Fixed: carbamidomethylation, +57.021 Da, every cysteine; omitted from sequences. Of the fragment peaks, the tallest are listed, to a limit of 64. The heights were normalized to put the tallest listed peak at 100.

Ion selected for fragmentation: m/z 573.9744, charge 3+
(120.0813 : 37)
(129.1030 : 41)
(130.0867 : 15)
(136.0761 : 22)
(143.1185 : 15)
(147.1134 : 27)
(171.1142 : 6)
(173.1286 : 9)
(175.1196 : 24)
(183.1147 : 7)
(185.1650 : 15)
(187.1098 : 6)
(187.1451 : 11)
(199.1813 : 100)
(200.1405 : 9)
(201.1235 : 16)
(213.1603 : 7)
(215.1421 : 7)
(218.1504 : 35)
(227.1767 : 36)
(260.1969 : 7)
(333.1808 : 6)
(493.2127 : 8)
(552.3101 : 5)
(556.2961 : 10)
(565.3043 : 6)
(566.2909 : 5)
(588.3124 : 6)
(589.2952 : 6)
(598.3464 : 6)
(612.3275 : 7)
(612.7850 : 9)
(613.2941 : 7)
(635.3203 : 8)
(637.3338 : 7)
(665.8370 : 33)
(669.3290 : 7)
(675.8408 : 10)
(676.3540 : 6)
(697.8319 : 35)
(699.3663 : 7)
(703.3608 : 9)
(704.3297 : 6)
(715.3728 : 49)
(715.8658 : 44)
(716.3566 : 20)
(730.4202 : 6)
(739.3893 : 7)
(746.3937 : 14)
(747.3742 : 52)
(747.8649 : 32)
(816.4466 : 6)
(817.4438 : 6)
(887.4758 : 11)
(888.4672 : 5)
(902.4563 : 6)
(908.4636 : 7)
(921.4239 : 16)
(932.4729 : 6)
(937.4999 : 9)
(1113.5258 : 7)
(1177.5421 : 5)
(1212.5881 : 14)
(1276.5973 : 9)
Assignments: 129.1030 is y(1)-H2O, 130.0867 is y(1)-NH3, 136.0761 is immonium Y, 147.1134 is y(1), 199.1813 is a(2), 200.1405 is y(2)-H2O, 201.1235 is y(2)-NH3, 218.1504 is y(2), 227.1767 is b(2), 333.1808 is y(3), 493.2127 is y(4), 612.7850 is y(10) 2+, 665.8370 is y(12)-CH4SO 2+, 669.3290 is y(11) 2+, 697.8319 is y(12) 2+, 715.3728 is y(13)-CH4SO 2+, 747.3742 is y(13) 2+, 921.4239 is y(8)
Possible peptides:
- LIVGLM(+15.99)RPPAYCDAK - confident, 99%
Calculated mass: 1718.8848 Da | Explained intensity: 52% | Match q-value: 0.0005 | From protein: Annexin A6 (ANXA6, P08133) | Location: 85-99 | Organism: Homo sapiens | Neutral mass: 1718.901 Da

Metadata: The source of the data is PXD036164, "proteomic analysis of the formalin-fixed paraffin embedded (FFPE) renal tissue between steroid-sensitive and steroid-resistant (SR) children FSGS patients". Species of origin: Homo sapiens. Recorded for this sample: material: kidney biopsy, formalin-fixed paraffin-embedded; clinical group: focal segmental glomerulosclerosis (children). Enzymatic digestion was performed using trypsin. Mass spectrometer Q Exactive HF, fragmentation HCD.